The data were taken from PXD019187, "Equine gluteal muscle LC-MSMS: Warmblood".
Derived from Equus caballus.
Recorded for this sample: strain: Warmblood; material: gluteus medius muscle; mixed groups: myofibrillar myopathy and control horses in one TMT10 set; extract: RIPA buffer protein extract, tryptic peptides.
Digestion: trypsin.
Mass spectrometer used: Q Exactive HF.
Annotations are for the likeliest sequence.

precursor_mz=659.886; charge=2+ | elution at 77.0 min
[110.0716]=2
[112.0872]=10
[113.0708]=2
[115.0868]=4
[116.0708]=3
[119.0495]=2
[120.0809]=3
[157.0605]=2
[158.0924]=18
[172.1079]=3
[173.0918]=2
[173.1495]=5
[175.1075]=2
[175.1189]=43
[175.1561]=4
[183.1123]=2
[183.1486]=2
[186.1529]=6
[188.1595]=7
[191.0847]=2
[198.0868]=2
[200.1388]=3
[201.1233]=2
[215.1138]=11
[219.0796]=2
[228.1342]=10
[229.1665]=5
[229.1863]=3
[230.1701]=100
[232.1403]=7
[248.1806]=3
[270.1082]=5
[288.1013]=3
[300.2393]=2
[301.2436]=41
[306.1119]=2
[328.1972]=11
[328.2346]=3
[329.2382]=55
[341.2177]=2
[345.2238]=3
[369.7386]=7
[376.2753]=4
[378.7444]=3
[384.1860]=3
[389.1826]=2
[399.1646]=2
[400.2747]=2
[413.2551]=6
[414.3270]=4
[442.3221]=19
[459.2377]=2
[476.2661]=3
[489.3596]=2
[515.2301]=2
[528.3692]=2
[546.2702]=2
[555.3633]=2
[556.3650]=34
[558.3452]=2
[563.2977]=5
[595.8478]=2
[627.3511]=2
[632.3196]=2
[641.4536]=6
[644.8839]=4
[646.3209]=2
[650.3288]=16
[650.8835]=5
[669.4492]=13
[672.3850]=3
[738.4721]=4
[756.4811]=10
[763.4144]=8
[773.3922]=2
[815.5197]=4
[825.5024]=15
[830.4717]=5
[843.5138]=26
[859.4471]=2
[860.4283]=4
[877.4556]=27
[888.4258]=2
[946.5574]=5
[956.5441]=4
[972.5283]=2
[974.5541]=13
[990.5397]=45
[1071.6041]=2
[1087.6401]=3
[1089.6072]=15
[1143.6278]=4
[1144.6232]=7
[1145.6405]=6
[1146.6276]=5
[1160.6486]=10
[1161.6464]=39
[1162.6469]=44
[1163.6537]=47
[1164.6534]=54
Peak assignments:
175.1189,y1
232.1403,y2
345.2238,y3
476.2661,y4
563.2977,y5
650.3288,y6
763.4144,y7
877.4556,y8
990.5397,y9
329.2382,b1
442.3221,b2
556.3650,b3
669.4492,b4
756.4811,b5
843.5138,b6
974.5541,b7
1087.6401,b8
158.0924,y1-NH3
215.1138,y2-NH3
328.1972,y3-NH3
459.2377,y4-NH3
546.2702,y5-NH3
632.3196,y6-H2O
859.4471,y8-H2O
860.4283,y8-NH3
972.5283,y9-H2O
738.4721,b5-H2O
825.5024,b6-H2O
956.5441,b7-H2O
301.2436,a1
414.3270,a2
528.3692,a3
641.4536,a4
815.5197,a6
946.5574,a7
650.8835,parent-H2O^2
183.1123,int(IS-H2O)
191.0847,int(SM-CO)
200.1388,int(IN-CO)
201.1233,int(IS)
219.0796,int(SM)
228.1342,int(IN)
288.1013,int(SSM-H2O)
306.1119,int(SSM)
341.2177,int(INI)
389.1826,int(SMLG)
112.0872,imm(R-NH3)
230.1701,whole tag
Top hit: [TMT6plex]-VINISSMLGR (99%)
Modified residues: a TMT 6/10/11-plex tag on the N-terminus
Molecular formula: C54[13C]4H104N15[15N]O16S
Cleavages seen: 9 of 9
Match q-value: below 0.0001
Source protein: D-beta-hydroxybutyrate dehydrogenase, mitochondrial (BDH1, A0A9L0RNB2)
Location: 262-271
Measured neutral mass: 1317.757 Da
Order not fixed by the main ion series: none